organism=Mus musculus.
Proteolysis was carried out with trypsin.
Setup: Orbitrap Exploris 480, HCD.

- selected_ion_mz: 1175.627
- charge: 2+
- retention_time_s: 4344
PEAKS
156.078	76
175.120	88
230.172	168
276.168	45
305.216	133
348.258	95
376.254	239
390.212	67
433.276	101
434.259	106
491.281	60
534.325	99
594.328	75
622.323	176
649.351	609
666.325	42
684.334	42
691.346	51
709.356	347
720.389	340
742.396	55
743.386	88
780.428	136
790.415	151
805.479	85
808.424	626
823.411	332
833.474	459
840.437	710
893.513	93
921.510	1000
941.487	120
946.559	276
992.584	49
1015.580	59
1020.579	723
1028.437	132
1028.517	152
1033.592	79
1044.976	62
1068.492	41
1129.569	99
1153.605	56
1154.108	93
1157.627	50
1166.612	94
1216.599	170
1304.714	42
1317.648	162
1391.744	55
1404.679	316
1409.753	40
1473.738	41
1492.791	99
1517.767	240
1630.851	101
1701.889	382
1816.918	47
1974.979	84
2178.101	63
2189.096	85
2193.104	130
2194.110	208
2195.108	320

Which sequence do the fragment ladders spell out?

The precursor ion at m/z 1175.627 carries charge 2+, so its neutral mass is 2349.239 Da.

y series | from C-terminus | start H2O + H+ (19.018):
y1 175.120: +156.102 = R
y2 276.168: +101.048 = T
y3 390.212: +114.044 = N
y ion 743.386: +353.174 = a gap, not read here
y ion 840.437: +97.051 = P
y ion 941.487: +101.050 = T
y ion 1028.517: +87.030 = S
y ion 1129.569: +101.052 = T
y ion 1216.599: +87.030 = S
y ion 1317.648: +101.049 = T
y ion 1404.679: +87.031 = S
y ion 1517.767: +113.088 = L/I
y ion 1630.851: +113.084 = L/I
y ion 1701.889: +71.038 = A
y ion 1816.918: +115.029 = D
y ion 1974.979: +158.061 = a gap that may be A + S, or G + T (this step gives no order)
Remaining mass between the last y ion and MH+: 375.27 = A with the terminal +304.21

b series from the N-terminal end, starting value H+ (1.007):
b1 376.254: +375.247 = A with the terminal +304.21
b2 433.276: +57.022 = G
b3 534.325: +101.049 = T
b4 649.351: +115.026 = D
b5 720.389: +71.038 = A
b6 833.474: +113.085 = L/I
b7 946.559: +113.085 = L/I
b8 1033.592: +87.033 = S
b ion 1409.753: +376.161 = a gap, not read here

Partial sequence: [TMTpro]-AGTDALLSTSTSTP<353.174>NTR. L is written for L/I.

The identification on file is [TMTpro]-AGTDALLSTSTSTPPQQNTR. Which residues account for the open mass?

353.174 = PQQ (calculated 353.170)
The whole peptide comes to 2349.210 Da, against 2349.239 measured.

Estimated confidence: strong
Identified fragments: y1 (175.12); y2 (276.17); y3 (390.21); y6 (743.39); y7 (840.44); y8 (941.49); y9 (1028.52); y10 (1129.57); y11 (1216.60); y12 (1317.65); y13 (1404.68); y14 (1517.77); y15 (1630.85); y16 (1701.89); y17 (1816.92); y19 (1974.98); b1 (376.25); b2 (433.28); b3 (534.33); b4 (649.35); b5 (720.39); b6 (833.47); b7 (946.56); b8 (1033.59); b12 (1409.75); y7-NH3 (823.41); b8-H2O (1015.58); b11-H2O (1304.71); b12-H2O (1391.74); b13-H2O (1492.79); a1 (348.26); a6 (805.48); parent-H2O++ (1166.61); internal PPQQNT (666.33); whole tag (305.22)